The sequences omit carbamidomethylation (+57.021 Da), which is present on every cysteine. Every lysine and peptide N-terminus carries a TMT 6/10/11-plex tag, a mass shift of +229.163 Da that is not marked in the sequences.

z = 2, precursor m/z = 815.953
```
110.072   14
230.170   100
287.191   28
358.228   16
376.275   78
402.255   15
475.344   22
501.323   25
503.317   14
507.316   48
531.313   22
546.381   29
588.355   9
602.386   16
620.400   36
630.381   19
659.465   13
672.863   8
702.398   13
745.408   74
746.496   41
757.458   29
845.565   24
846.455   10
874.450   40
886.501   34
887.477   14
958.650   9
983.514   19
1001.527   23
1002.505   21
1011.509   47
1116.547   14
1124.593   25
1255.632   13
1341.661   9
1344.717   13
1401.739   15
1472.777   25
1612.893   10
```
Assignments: 376.275 -> y1, 507.316 -> y2, 620.400 -> y3, 757.458 -> y4, 886.501 -> y5, 1001.527 -> y6, 1344.717 -> y9, 672.863 -> y9++, 287.191 -> b1, 531.313 -> b3, 630.381 -> b4, 745.408 -> b5, 874.450 -> b6, 1011.509 -> b7, 1124.593 -> b8, 1255.632 -> b9, 602.386 -> y3-H2O, 983.514 -> y6-H2O, 503.317 -> a3, 846.455 -> a6, 110.072 -> imm. H, 230.170 -> tag ion
Best candidate: GPFVDEHLMK (0.99)
PTMs: only the fixed ones
Calculated mass: 1629.8954 Da
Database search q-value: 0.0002
Protein match: Small ribosomal subunit protein uS19 (rpsS, P66493)
Position in protein: 8-17
Species: Staphylococcus aureus
Observed mass: 1629.891 Da
Order not fixed by the main ion series: P2-F3

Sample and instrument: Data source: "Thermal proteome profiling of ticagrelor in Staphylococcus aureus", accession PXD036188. The sample analysed here came from Staphylococcus aureus. Experimental condition: tmt mix: ticagrelor doses and temperatures (2D thermal proteome profiling). enzyme=trypsin. Data were collected on Q Exactive.